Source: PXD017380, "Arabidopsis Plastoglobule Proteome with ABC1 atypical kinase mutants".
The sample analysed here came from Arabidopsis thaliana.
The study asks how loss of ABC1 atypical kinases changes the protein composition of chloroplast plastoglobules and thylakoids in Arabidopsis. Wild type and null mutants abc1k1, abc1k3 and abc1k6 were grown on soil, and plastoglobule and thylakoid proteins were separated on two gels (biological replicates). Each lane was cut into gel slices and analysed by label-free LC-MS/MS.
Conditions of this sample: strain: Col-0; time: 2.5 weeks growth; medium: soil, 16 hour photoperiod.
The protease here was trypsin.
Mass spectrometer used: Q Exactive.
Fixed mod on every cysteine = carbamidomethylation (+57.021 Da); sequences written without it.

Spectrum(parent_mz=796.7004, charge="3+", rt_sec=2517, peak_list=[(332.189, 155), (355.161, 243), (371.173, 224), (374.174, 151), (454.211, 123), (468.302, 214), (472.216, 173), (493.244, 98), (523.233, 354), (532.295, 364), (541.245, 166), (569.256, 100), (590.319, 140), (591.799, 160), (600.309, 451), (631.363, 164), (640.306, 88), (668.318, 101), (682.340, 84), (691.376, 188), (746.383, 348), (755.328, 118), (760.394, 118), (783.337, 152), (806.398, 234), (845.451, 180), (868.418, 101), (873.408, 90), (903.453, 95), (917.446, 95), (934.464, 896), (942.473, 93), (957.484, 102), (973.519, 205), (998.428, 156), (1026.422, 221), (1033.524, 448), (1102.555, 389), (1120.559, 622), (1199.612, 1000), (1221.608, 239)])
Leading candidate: PEFFFDDGAYPEQVDWIGQK [99%]
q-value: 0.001
Precursor neutral mass: 2387.079 Da
Residues whose order the peaks leave open: P1-F3, D7-A9, W16-I17, G18-K20
Matched peaks: [(332.189, "y3"), (355.161, "int PEQ"), (374.174, "b3"), (569.256, "int PEQVD"), (591.799, "y10-NH3++"), (600.309, "y10++"), (631.363, "y5"), (668.318, "b5"), (746.383, "y6"), (783.337, "b6"), (845.451, "y7"), (973.519, "y8"), (998.428, "a9"), (1026.422, "b9"), (1102.555, "y9"), (1199.612, "y10")]